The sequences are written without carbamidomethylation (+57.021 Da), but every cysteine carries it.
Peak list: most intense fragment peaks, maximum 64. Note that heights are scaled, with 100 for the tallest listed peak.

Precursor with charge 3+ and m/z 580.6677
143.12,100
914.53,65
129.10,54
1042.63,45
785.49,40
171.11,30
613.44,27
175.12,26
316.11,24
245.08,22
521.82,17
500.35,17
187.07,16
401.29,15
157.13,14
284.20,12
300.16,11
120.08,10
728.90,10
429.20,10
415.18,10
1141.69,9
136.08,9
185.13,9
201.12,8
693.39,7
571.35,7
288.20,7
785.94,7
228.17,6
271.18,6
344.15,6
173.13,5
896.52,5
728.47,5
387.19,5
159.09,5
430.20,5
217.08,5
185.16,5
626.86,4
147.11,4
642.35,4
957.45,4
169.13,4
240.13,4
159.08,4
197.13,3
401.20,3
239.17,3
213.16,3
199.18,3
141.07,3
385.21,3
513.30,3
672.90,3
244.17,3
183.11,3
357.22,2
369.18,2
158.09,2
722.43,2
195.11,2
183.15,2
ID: GILADEVKEGDIVIIR (prob. 99%)
Theoretical neutral mass: 1738.9829 Da
Mass error: -0.9 ppm
Share of listed intensity explained: 80%
Bond coverage: 13 of 15
Neutral mass: 1738.981 Da
Order not fixed by the main ion series: G1-I2, D5-E6
Fragment annotation:
143.12,100 "a2"
914.53,65 "y8"
129.10,54 "unknown"
1042.63,45 "y9"
785.49,40 "y7"
171.11,30 "b2"
613.44,27 "y5"
175.12,26 "y1"
316.11,24 "ADE internal"
245.08,22 "DE internal"
521.82,17 "y9²⁺"
500.35,17 "y4"
187.07,16 "AD internal"
401.29,15 "y3"
157.13,14 "LA-CO internal"
284.20,12 "b3"
300.16,11 "LAD internal"
120.08,10 "unknown"
728.90,10 "y13²⁺"
429.20,10 "LADE internal"
415.18,10 "ADEV internal"
1141.69,9 "y10"
136.08,9 "unknown"
185.13,9 "LA internal"
201.12,8 "unknown"
693.39,7 "y12²⁺"
571.35,7 "y10²⁺"
288.20,7 "y2"
785.94,7 "unknown"
228.17,6 "VK internal"
271.18,6 "y2-NH3"
344.15,6 "DEV internal"
173.13,5 "unknown"
896.52,5 "y8-H2O"
728.47,5 "y6"
387.19,5 "unknown"
159.09,5 "unknown"
430.20,5 "KEGD internal"
217.08,5 "DE-CO internal"
185.16,5 "IV-CO internal"
626.86,4 "y11-H2O²⁺"
147.11,4 "unknown"
642.35,4 "unknown"
957.45,4 "unknown"
169.13,4 "unknown"
240.13,4 "unknown"
159.08,4 "AD-CO internal"
197.13,3 "unknown"
401.20,3 "unknown"
239.17,3 "unknown"
213.16,3 "IV internal"
199.18,3 "unknown"
141.07,3 "unknown"
385.21,3 "GDIV internal"
513.30,3 "y9-NH3²⁺"
672.90,3 "unknown"
244.17,3 "unknown"
183.11,3 "unknown"
357.22,2 "EVK internal"
369.18,2 "unknown"
158.09,2 "y1-NH3"
722.43,2 "unknown"
195.11,2 "unknown"
183.15,2 "unknown"

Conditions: Digestion protease: trypsin. MS/MS on Q Exactive, fragmentation by HCD.